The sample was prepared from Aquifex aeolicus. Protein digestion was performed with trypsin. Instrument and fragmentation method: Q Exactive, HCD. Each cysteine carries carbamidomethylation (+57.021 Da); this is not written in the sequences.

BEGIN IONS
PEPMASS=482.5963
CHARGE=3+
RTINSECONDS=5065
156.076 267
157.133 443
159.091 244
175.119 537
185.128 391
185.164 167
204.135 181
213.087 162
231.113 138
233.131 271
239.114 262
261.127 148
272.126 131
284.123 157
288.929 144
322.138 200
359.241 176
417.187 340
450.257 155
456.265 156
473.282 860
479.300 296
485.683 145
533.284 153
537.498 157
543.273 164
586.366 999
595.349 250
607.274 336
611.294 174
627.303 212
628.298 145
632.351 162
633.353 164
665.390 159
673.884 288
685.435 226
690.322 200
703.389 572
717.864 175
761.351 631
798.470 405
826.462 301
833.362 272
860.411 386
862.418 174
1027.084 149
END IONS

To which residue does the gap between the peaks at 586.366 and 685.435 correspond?
The separation is 99.069, consistent with valine (V) at residue mass 99.068.

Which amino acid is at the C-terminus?
Arginine, written R.

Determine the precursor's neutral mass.
Neutral mass = 3 × (m/z − 1.00728) = 1444.767 Da.

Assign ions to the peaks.
586.37	y5
473.28	y4
761.35	b7
175.12	y1
860.41	b8
685.44	y6
359.24	y3
284.12	int(GEP)

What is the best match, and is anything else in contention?
KYGEPDAVINAIR
Certainty: 99%
Runners-up: -

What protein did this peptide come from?
Ribonuclease Y (rny, O67622), residues 430 to 442.